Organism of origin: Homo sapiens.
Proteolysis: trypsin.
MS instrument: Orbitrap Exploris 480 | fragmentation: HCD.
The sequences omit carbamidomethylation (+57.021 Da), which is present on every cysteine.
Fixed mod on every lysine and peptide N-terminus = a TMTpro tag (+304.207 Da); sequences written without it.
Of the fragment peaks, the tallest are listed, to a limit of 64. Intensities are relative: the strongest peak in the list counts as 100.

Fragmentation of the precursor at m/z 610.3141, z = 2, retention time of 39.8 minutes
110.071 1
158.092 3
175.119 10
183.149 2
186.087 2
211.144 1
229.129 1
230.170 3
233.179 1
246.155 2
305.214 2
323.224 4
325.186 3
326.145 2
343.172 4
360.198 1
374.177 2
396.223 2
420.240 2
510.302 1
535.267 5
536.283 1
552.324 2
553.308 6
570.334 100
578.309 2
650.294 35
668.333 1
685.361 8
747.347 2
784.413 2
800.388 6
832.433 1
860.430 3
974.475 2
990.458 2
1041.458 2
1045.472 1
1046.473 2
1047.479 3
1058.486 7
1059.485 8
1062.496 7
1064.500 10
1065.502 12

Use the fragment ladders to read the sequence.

The neutral mass calculated from the precursor m/z 610.3141 and charge 2+ is 1218.614 Da.

y fragments, read from the C-terminus, starting with one water and one proton (19.018):
y1 175.119: +156.101 = R
y2 246.155: +71.036 = A
y3 360.198: +114.043 = N
y5 570.334: +210.136 = a gap that may be L/I + P (this step gives no order)
y6 685.361: +115.027 = D
y7 800.388: +115.027 = D
Interval from the last y ion to the full peptide (MH+): 419.23 = D with the terminal +304.21

b series read N-terminus first; origin at a proton (1.007):
b1 420.240: +419.233 = D with the terminal +304.21
b2 535.267: +115.027 = D
b3 650.294: +115.027 = D
b4 747.347: +97.053 = P
b5 860.430: +113.083 = L/I
b6 974.475: +114.045 = N
MH+ - H2O - last b ion: 227.14 = a gap that may be A + R, or L/I + N, or Q + V (this step gives no order)

Peptide: DDDPLNAR | calculated mass: 1218.617 Da. The mass differences alone cannot distinguish L from I.

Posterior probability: 99%
Annotation:
158.092  y1-NH3
175.119  y1
183.149  int PL-CO
186.087  int NA
211.144  int PL
229.129  y2-NH3
246.155  y2
305.214  tag ion
325.186  int PLN
343.172  y3-NH3
360.198  y3
396.223  int PLNA
420.240  b1
535.267  b2
553.308  y5-NH3
570.334  y5
650.294  b3
668.333  y6-NH3
685.361  y6
747.347  b4
800.388  y7
832.433  a5
860.430  b5
974.475  b6